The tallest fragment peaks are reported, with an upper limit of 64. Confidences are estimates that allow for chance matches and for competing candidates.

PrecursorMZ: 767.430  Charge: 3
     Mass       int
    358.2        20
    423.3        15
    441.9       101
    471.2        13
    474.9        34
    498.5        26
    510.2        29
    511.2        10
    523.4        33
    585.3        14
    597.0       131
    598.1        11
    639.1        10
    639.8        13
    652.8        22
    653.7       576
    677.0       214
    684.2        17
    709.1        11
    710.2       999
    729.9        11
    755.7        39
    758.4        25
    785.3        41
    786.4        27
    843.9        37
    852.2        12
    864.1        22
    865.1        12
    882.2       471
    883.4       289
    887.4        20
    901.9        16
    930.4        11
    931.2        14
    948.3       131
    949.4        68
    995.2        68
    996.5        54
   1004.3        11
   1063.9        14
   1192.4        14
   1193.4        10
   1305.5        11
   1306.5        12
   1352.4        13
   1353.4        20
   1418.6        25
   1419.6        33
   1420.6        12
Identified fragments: y8^2+ at 441.9; y9^2+ at 498.5; y4 at 510.2; y4 13C at 511.2; y5 at 597.0; y5 13C at 598.1; b9^2+ at 653.7; y12^2+ at 677.0; b10^2+ at 710.2; y8-H2O at 864.1; y8-H2O 13C at 865.1; y8 at 882.2; y8 13C at 883.4; b6 at 948.3; b6 13C at 949.4; y9 at 995.2; b10 at 1418.6
Hits: {"(tmt)-ELISLYPFLLPTSSSFTR": 0.99}
Mods: a TMT 6/10/11-plex tag on the N-terminus
Matched intensity: 83%
Bonds covered: 5 of 17
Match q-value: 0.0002
Organism: Mus musculus

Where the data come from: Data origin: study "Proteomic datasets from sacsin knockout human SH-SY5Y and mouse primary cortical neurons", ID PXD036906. The specimen is from Mus musculus. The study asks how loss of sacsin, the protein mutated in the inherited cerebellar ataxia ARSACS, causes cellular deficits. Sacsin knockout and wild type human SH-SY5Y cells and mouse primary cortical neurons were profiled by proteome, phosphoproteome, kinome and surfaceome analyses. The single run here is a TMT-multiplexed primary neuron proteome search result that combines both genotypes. The protein sample was treated with trypsin for digestion. Peptide fragmentation: CID. Fragment m/z values are accurate only to about 0.5.